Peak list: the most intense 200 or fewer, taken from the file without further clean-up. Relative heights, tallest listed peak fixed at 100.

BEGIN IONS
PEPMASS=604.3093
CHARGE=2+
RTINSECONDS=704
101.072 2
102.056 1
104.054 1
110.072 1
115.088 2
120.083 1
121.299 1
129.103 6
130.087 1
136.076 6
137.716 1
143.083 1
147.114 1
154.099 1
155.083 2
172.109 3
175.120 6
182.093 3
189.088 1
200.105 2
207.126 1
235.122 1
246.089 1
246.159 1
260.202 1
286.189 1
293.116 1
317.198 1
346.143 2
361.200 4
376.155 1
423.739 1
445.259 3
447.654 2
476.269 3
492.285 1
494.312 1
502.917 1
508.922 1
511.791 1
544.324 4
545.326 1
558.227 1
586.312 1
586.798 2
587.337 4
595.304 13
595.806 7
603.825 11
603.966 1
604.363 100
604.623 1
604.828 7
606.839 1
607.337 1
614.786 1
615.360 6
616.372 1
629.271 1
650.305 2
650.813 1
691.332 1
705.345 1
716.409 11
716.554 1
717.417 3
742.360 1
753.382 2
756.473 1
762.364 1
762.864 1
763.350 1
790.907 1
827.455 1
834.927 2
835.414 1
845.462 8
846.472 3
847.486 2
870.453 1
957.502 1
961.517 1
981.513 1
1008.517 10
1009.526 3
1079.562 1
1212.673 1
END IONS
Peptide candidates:
1. QAYETAVQAAR, 99%
Calculated mass: 1206.5993 Da
Backbone bonds with an ion: 10 of 10
From protein: Activator of (R)-2-hydroxyglutaryl-CoA dehydratase (DEACI_1597, A0A8S0WN79)
Taxon: Acididesulfobacillus acetoxydans
Neutral mass: 1206.604 Da
Residues the ladder does not order: none
Fragment ions: 101.072 [a_1+], 102.056 [imm(E)], 115.088 [internal AA-CO], 136.076 [imm(Y)], 143.083 [internal AA], 172.109 [a_2+], 175.120 [y_1+], 182.093 [b_2-H2O+], 200.105 [b_2+], 246.159 [y_2+], 293.116 [internal YE], 317.198 [y_3+], 346.143 [b_3-NH3+], 445.259 [y_4+], 544.324 [y_5+], 545.326 [y_5+ iso1], 595.304 [parent-H2O++], 595.806 [parent-H2O++ iso1], 615.360 [y_6+], 716.409 [y_7+], 717.417 [y_7+ iso1], 763.350 [b_7+], 827.455 [y_8-H2O+], 845.462 [y_8+], 846.472 [y_8+ iso1], 1008.517 [y_9+], 1009.526 [y_9+ iso1], 1079.562 [y_10+]

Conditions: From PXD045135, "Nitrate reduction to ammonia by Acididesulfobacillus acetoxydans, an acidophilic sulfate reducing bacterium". Taxon: Acididesulfobacillus acetoxydans. Conditions of this sample: strain: DSM 29876; material: cells; medium: anoxic basal medium with glycerol and yeast extract; time: mid-exponential phase; treatment: sulfate as electron acceptor (20 mM sulfate). Enzyme used for proteolysis: trypsin. Acquisition details: instrument Orbitrap Exploris 480, fragmentation HCD.